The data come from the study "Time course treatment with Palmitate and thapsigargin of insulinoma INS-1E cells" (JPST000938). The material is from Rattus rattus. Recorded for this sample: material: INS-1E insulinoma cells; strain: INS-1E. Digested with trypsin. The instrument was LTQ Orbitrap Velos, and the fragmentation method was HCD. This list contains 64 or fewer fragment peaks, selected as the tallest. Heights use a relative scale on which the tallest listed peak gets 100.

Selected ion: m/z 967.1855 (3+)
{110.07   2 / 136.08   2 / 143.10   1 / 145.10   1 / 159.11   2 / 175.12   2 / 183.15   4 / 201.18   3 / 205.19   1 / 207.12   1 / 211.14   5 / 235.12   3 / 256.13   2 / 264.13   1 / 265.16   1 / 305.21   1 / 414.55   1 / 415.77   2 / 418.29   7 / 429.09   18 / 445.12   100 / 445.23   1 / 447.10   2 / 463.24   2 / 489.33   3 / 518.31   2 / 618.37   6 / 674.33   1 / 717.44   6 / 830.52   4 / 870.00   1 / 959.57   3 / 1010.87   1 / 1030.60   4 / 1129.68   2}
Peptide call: [iTRAQ8plex]-LAEVLEAVM[Oxidation]PHLDQTPSPLVSSVF
Match confidence: 0.55
Other candidates: [iTRAQ8plex]-LAEVLEAVMP[Oxidation]HLDQTPSPLVSSVF (0.10); [iTRAQ8plex]-LAEVLEAVMPH[Oxidation]LDQTPSPLVSSVF (0.10); [iTRAQ8plex]-LAEVLEAVMPHLDQTP[Oxidation]SPLVSSVF (0.05)
The site of the modification is ambiguous.
Observed mass: 2898.535 Da
What each peak is, assuming the first:
110.07 imm H
265.16 y2
305.21 tag ion
418.29 b1
489.33 b2
618.37 b3
717.44 b4
830.52 b5
959.57 b6
1030.60 b7
1129.68 b8